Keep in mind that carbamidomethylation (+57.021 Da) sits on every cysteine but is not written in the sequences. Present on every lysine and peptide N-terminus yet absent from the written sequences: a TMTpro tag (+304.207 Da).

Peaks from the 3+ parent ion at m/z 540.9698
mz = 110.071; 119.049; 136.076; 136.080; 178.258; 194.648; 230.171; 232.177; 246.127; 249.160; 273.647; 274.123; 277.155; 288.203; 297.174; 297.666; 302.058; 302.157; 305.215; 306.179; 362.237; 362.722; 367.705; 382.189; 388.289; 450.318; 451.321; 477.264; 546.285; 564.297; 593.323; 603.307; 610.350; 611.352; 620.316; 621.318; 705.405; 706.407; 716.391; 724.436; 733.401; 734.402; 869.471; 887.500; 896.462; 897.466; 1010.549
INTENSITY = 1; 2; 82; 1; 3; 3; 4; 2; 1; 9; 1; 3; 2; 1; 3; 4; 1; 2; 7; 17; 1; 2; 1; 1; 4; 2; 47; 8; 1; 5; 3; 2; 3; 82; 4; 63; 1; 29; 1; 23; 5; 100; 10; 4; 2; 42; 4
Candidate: GDSGLYLCK
Est. probability: 99%
Not ruled out: nothing close
Calculated mass: 1619.8838 Da; Mass error: +2.3 ppm; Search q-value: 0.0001; Species: Mus musculus; Residues the ladder does not order: none
Annotation:
b5: 734.402
Imm-Y: 136.076
y2: 611.352
b4: 621.318
y1: 451.321
b6: 897.466
a5: 706.407
y3: 724.436
y2++: 306.179
a6: 869.471
int(LY-CO): 249.160
b2: 477.264
intact tag: 305.215
b3: 564.297
y4: 887.500
y2-NH3++: 297.666
b7: 1010.549
a4: 593.323
int(LC): 274.123
b4-H2O: 603.307
int(LY): 277.155
y3++: 362.722
b1: 362.237
b3-H2O: 546.285
b5-H2O: 716.391
int(LC-CO): 246.127

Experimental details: The sample derives from Mus musculus. Sample conditions: material: heart. Digestion was done with trypsin. These are HCD spectra acquired on Orbitrap Fusion Lumos.